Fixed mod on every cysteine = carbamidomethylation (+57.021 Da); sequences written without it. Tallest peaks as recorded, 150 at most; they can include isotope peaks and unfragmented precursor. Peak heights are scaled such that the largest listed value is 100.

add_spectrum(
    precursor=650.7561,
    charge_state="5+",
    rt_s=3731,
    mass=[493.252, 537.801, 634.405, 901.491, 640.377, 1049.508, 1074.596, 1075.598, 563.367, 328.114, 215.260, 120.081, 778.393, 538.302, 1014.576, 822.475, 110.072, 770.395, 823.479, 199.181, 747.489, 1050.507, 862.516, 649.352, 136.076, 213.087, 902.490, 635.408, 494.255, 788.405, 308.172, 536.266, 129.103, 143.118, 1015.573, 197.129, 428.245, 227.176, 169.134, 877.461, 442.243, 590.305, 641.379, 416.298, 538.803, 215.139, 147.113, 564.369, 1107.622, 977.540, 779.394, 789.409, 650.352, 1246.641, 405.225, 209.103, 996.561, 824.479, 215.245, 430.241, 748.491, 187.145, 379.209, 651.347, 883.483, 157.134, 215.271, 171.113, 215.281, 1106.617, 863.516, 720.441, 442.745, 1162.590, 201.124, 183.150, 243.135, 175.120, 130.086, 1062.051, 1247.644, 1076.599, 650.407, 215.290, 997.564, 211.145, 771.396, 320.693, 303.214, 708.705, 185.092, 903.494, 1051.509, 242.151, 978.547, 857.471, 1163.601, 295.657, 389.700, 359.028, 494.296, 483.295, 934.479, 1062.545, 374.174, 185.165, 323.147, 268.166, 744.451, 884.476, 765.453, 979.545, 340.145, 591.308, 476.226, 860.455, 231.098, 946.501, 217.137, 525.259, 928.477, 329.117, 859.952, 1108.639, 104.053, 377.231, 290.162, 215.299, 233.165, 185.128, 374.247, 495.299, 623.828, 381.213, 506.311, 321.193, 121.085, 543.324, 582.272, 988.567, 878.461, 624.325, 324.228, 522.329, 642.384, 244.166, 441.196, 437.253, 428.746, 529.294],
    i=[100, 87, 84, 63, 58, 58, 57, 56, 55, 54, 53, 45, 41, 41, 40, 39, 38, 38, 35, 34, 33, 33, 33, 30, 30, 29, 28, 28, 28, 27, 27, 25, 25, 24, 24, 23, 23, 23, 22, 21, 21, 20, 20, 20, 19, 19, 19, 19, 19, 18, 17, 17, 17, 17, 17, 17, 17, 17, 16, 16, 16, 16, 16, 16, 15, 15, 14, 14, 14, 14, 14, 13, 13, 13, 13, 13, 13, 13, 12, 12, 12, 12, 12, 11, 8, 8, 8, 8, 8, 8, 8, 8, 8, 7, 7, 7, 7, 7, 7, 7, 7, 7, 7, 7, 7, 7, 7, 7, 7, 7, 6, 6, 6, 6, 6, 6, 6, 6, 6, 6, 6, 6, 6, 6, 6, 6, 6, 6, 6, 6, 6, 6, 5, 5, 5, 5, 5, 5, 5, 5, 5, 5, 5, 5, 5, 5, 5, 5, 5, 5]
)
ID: AVHANPPTLLLPVAHMLEVGDPDDLAFLRK (confidence 99%)
Modified residues: none | Elemental formula: C148H237N39O41S | Monoisotopic mass: 3248.7380 Da | Precursor error: +1.9 ppm | Cleavages seen: 21 of 29 | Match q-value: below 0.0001 | Protein: Mannosyl-oligosaccharide glucosidase (MOGS, Q13724) | Precursor neutral mass: 3248.744 Da | Order not fixed by the main ion series: A1-V2, P7-T8, P12-A14, M16-V19, G20-D21
Peak identities:
y1+: 147.113
y2+: 303.214
y3+: 416.298
y4+: 563.367
y5+: 634.405
y6+: 747.489
y6++: 374.247
y7+: 862.516
y8+: 977.540
y9+: 1074.596
y9++: 537.801
y11+: 1246.641
y11++: 623.828
y15++: 859.952
y16++: 928.477
y19++: 1062.051
b2+: 171.113
b3+: 308.172
b4+: 379.209
b5+: 493.252
b6+: 590.305
b6++: 295.657
b8+: 788.405
b9+: 901.491
b10+: 1014.576
y1-H2O+: 129.103
y1-NH3+: 130.086
y9-NH3++: 529.294
b3-H2O+: 290.162
b5-NH3+: 476.226
b8-H2O+: 770.395
b9-H2O+: 883.483
b9-H2O++: 442.243
b10-H2O+: 996.561
a2+: 143.118
internal PV-CO: 169.134
internal LP-CO: 183.150
internal DP-CO: 185.092
internal TL-CO: 187.145
internal PV: 197.129
internal LL-CO: 199.181
internal HA: 209.103
internal LP: 211.145
internal DP: 213.087
internal TL: 215.139
internal LL: 227.176
internal LE: 243.135
internal PVA: 268.166
internal HAN: 323.147
internal LLP: 324.228
internal DPD: 328.114
internal AHM: 340.145
internal MLE: 374.174
internal PVAH: 405.225
internal PDDL: 441.196
internal PPTLL: 522.329
internal PVAHM: 536.266
internal PVAHML: 649.352
immonium M: 104.053
immonium H: 110.072
immonium F: 120.081
immonium F 13C: 121.085
internal DPD 13C: 329.117
b9-H2O++ 13C: 442.745
b5+ 13C: 494.255
y9++ 13C: 538.302
y9++ 13C2: 538.803
y4+ 13C: 564.369
b6+ 13C: 591.308
y11++ 13C: 624.325
y5+ 13C: 635.408
internal PVAHML 13C: 650.352
y6+ 13C: 748.491
b8-H2O+ 13C: 771.396
b8+ 13C: 789.409
y15++ 13C: 860.455
y7+ 13C: 863.516
b9+ 13C: 902.490
b9+ 13C2: 903.494
y8+ 13C: 978.547
y8+ 13C2: 979.545
b10-H2O+ 13C: 997.564
b10+ 13C: 1015.573
y19++ 13C: 1062.545
y9+ 13C: 1075.598
y9+ 13C2: 1076.599
y11+ 13C: 1247.644
Probable second peptide in the scan: IAGAGLLFVGGGIGGTILYAK, charge 3, m/z 650.05; its peaks: b2+ 185.128, b3+ 242.151, y3+ 381.213, b6+ 483.295, y4+ 494.296, y7+ 765.453, y8+ 822.475, y12+ 1106.617

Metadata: Sample details: material: SDS-PAGE gel band of immunoprecipitate; treatment: immunoprecipitation with monoclonal antibody; extract: antibody pull-down, in-gel digest. The peptides come from proteins digested with trypsin. How were the ions fragmented? By HCD.